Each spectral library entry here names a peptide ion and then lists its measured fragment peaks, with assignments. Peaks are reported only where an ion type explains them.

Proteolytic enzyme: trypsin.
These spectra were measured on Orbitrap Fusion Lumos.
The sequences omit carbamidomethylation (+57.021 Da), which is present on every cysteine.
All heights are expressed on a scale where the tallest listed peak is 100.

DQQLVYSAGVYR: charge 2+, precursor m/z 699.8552
pk 101.071 11 immonium Q
pk 129.065 3 int(AG)
pk 136.075 4 immonium Y
pk 175.119 8 y1
pk 214.154 5 int(QL-CO)
pk 216.097 3 a2
pk 226.082 4 b2-H2O
pk 227.065 7 b2-NH3
pk 242.149 6 int(QL)
pk 244.092 33 b2
pk 315.166 3 int(SAGV)
pk 321.156 5 y2-NH3
pk 338.182 6 y2
pk 341.218 3 int(QLV)
pk 354.139 3 b3-H2O
pk 355.123 11 b3-NH3
pk 372.150 43 b3
pk 468.207 5 b4-NH3
pk 485.235 17 b4
pk 494.270 9 y4
pk 565.307 10 y5
pk 584.302 3 b5
pk 652.340 32 y6
pk 797.389 4 y7-H2O
pk 815.403 100 y7
pk 914.471 83 y8
pk 1027.554 48 y9
pk 1137.605 8 y10-H2O
pk 1138.589 7 y10-NH3
pk 1155.612 26 y10
Estimated confidence: 99%

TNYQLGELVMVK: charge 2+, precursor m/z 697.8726
pk 129.102 17 y1-H2O
pk 130.086 12 y1-NH3
pk 136.076 34 immonium Y
pk 147.113 29 y1
pk 199.070 10 b2-NH3
pk 215.138 14 int(EL-CO)
pk 216.097 100 b2
pk 243.134 20 int(EL)
pk 246.181 14 y2
pk 292.128 31 int(YQ)
pk 300.155 24 int(LGE)
pk 377.221 43 y3
pk 379.161 33 b3
pk 399.223 16 int(GELV)
pk 476.289 16 y4
pk 490.192 10 b4-NH3
pk 589.373 13 y5
pk 775.437 97 y7
pk 888.520 76 y8
pk 999.558 26 y9-NH3
pk 1016.578 21 y9
pk 1179.638 14 y10
Estimated confidence: 99%

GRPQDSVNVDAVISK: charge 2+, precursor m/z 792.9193
pk 129.102 30 y1-H2O
pk 147.112 29 y1
pk 197.103 18 b2-NH3
pk 216.133 17 y2-H2O
pk 234.145 91 y2
pk 286.140 10 int(VDA)
pk 347.227 35 y3
pk 427.708 15 b8(2+)
pk 477.241 18 b9(2+)
pk 526.246 12 b10-NH3(2+)
pk 554.269 19 b5
pk 561.265 10 b11-H2O(2+)
pk 561.761 12 b11-NH3(2+)
pk 641.307 10 b6
pk 740.364 15 b7
pk 854.410 36 b8
pk 1068.506 100 b10
pk 1139.546 81 b11
pk 1238.608 65 b12
pk 1323.698 45 a13
pk 1351.685 22 b13
Estimated confidence: 99%